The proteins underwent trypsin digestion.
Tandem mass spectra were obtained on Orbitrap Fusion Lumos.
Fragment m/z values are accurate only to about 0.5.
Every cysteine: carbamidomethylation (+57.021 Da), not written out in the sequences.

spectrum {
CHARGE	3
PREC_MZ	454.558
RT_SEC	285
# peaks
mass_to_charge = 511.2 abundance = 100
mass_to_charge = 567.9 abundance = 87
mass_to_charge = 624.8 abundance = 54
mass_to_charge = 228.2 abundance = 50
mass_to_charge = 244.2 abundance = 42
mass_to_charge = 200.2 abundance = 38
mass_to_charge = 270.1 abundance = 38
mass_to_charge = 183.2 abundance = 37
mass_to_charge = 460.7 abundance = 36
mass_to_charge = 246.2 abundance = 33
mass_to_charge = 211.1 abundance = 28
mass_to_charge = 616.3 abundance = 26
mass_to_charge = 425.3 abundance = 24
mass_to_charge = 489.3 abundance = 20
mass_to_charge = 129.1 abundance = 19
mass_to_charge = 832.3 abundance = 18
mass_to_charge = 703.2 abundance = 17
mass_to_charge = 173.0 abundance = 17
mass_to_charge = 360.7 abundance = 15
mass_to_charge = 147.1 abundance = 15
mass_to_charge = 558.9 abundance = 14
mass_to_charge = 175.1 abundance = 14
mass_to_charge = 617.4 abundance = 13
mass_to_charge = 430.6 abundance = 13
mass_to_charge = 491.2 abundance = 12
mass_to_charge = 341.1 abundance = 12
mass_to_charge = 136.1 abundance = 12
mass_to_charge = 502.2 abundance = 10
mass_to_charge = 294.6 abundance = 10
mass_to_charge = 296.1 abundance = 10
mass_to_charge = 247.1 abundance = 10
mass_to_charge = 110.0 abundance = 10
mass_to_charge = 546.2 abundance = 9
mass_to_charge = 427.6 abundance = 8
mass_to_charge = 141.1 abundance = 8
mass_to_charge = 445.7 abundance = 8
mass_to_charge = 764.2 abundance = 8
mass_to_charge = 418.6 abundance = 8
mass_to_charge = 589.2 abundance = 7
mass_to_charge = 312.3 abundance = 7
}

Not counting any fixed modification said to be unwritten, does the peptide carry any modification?
The answer is no.

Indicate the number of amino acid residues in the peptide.
Peptide length = 11 residues.

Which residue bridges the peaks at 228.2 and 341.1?
The spacing comes out at 112.9. That corresponds to leucine or isoleucine (L/I), residue mass 113.1.

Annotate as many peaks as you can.
y1 +R = 175.1 | y3 +CR = 491.2 | y3^2 = 246.2 | y5^2 +ND = 360.7 | y7^2 +AE = 460.7 | y8^2 +T = 511.2 | y9^2 +I = 567.9 | y10^2 +N = 624.8 | b2 +LN = 228.2 | b3 +I = 341.1 | y4-17 = 589.2 | y6-17 = 832.3 | y8-18^2 = 502.2 | y9-18^2 = 558.9 | b2-17 = 211.1 | a2 = 200.2 | y6^2 or b4-17 = 425.3

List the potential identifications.
LNITAENDCRR
Confidence in the match: 99%

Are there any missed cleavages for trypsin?
Uncut after R10; total 1.

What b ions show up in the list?
b2 and b3.

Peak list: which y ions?
y1, y3, y5, y7, y8, y9 and y10.

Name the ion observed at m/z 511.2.
For m/z 511.2, the assignment is y8^2: the last 8 residues (TAENDCRR), charge 2+.